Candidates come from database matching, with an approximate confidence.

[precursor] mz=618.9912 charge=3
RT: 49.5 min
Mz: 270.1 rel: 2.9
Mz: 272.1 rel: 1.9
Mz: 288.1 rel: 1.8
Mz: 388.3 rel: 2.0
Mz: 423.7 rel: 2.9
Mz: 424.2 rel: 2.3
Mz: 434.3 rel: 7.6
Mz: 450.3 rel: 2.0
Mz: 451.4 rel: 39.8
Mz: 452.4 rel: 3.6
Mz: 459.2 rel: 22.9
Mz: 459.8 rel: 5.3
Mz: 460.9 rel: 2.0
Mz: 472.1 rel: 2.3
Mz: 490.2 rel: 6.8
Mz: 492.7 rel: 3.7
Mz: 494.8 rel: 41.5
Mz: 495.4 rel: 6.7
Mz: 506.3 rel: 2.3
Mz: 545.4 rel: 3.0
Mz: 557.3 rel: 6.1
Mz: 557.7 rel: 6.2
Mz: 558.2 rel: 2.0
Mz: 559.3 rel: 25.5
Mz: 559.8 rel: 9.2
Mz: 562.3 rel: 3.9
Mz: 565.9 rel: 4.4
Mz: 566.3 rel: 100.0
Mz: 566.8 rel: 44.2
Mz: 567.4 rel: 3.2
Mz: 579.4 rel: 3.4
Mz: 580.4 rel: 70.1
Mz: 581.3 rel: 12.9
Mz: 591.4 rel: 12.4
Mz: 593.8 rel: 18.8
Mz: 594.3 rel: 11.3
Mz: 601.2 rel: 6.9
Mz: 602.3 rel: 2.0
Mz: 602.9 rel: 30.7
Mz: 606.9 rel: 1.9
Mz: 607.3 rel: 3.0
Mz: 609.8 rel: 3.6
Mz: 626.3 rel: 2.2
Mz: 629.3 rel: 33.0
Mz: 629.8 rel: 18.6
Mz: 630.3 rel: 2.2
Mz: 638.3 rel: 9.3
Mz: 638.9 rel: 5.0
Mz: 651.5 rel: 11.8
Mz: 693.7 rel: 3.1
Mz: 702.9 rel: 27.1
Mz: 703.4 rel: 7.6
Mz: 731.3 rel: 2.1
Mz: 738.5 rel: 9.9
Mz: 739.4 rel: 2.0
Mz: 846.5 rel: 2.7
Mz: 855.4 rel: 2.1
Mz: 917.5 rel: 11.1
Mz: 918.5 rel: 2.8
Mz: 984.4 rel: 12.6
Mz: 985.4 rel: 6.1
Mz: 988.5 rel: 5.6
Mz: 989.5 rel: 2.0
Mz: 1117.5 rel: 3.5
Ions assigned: y1 +K[TMTpro] (451.4); y2 +E (580.4); y3 +A (651.5); y4 +S (738.5); b4 (731.3); b5 +D (846.5); b6 +A (917.5); b6^2 (459.2); b7 +A (988.5); b7^2 (494.8); b8 +E (1117.5); b8^2 (559.3); b9^2 +S (602.9); b10^2 +A (638.3); y2-H2O (562.3); b9-H2O^2 (593.8); b10-H2O^2 (629.3); y1+i (452.4); y2+i (581.3); y4+i (739.4); b6+i (918.5); b7+i (989.5)
Proposed peptides:
1) [TMTpro]-EPAEDAAESAEK[TMTpro] (0.99)
Intensity explained: 50%; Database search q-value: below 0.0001; Protein match: Phosphatidylglycerol--prolipoprotein diacylglyceryl transferase (lgt, A0A291Q656)

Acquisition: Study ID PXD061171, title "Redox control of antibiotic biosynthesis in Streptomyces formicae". In terms of species, the sample is from Streptomyces formicae. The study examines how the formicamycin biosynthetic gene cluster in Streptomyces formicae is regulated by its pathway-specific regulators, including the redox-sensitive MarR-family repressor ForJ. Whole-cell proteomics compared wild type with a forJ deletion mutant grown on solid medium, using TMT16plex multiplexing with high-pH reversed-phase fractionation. The sample: material: whole-cell biomass; medium: SFM agar; time: 5 days growth. The enzyme used for digestion was trypsin. Instrument: Orbitrap Eclipse (fragmentation by CID). Fragments were measured at unit resolution, so match them within 0.5 m/z.